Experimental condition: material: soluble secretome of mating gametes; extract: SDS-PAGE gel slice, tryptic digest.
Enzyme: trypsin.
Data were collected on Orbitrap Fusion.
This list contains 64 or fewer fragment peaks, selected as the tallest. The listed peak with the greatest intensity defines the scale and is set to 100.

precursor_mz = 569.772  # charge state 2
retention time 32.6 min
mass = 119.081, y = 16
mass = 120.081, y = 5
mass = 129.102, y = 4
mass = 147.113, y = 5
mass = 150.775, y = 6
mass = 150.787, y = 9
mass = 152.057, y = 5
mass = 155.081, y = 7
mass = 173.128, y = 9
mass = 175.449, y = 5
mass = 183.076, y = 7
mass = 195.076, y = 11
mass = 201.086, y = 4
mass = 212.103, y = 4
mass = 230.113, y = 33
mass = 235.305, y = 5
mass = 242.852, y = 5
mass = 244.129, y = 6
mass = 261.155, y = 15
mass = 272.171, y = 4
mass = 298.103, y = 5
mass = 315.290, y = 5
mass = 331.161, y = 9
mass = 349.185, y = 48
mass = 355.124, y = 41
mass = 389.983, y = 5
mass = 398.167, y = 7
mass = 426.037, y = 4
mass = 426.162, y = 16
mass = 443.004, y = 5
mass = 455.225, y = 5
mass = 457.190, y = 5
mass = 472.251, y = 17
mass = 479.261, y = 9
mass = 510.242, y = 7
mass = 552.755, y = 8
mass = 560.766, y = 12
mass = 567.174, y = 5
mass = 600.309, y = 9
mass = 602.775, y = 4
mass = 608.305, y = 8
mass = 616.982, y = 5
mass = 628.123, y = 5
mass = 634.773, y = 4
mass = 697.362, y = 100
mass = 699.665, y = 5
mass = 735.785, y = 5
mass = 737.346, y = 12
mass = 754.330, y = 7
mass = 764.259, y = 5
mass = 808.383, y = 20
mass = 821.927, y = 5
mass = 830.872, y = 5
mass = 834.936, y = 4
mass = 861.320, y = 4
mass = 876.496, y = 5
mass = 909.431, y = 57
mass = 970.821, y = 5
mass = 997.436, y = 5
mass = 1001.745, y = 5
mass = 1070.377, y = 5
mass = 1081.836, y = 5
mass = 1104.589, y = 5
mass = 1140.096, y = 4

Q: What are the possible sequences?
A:
- TQTAEEAFNK, 99%

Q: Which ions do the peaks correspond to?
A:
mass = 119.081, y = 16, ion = none
mass = 120.081, y = 5, ion = imm F
mass = 129.102, y = 4, ion = y1-H2O
mass = 147.113, y = 5, ion = y1
mass = 150.775, y = 6, ion = none
mass = 150.787, y = 9, ion = none
mass = 152.057, y = 5, ion = none
mass = 155.081, y = 7, ion = none
mass = 173.128, y = 9, ion = none
mass = 175.449, y = 5, ion = none
mass = 183.076, y = 7, ion = none
mass = 195.076, y = 11, ion = none
mass = 201.086, y = 4, ion = none
mass = 212.103, y = 4, ion = b2-H2O
mass = 230.113, y = 33, ion = b2
mass = 235.305, y = 5, ion = none
mass = 242.852, y = 5, ion = none
mass = 244.129, y = 6, ion = y2-NH3
mass = 261.155, y = 15, ion = y2
mass = 272.171, y = 4, ion = none
mass = 298.103, y = 5, ion = none
mass = 315.290, y = 5, ion = none
mass = 331.161, y = 9, ion = b3
mass = 349.185, y = 48, ion = none
mass = 355.124, y = 41, ion = none
mass = 389.983, y = 5, ion = none
mass = 398.167, y = 7, ion = none
mass = 426.037, y = 4, ion = none
mass = 426.162, y = 16, ion = none
mass = 443.004, y = 5, ion = none
mass = 455.225, y = 5, ion = none
mass = 457.190, y = 5, ion = none
mass = 472.251, y = 17, ion = none
mass = 479.261, y = 9, ion = y4
mass = 510.242, y = 7, ion = y9-H2O++
mass = 552.755, y = 8, ion = none
mass = 560.766, y = 12, ion = prec-H2O++
mass = 567.174, y = 5, ion = none
mass = 600.309, y = 9, ion = none
mass = 602.775, y = 4, ion = none
mass = 608.305, y = 8, ion = y5
mass = 616.982, y = 5, ion = none
mass = 628.123, y = 5, ion = none
mass = 634.773, y = 4, ion = none
mass = 697.362, y = 100, ion = none
mass = 699.665, y = 5, ion = none
mass = 735.785, y = 5, ion = none
mass = 737.346, y = 12, ion = y6
mass = 754.330, y = 7, ion = none
mass = 764.259, y = 5, ion = none
mass = 808.383, y = 20, ion = y7
mass = 821.927, y = 5, ion = none
mass = 830.872, y = 5, ion = none
mass = 834.936, y = 4, ion = none
mass = 861.320, y = 4, ion = none
mass = 876.496, y = 5, ion = none
mass = 909.431, y = 57, ion = y8
mass = 970.821, y = 5, ion = none
mass = 997.436, y = 5, ion = none
mass = 1001.745, y = 5, ion = none
mass = 1070.377, y = 5, ion = none
mass = 1081.836, y = 5, ion = none
mass = 1104.589, y = 5, ion = none
mass = 1140.096, y = 4, ion = none

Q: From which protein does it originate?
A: Delta-aminolevulinic acid dehydratase, chloroplastic (HEMB, Q42682), residues 141 to 150 (other genes whose proteins hold it: 1).

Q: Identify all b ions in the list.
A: b2 and b3.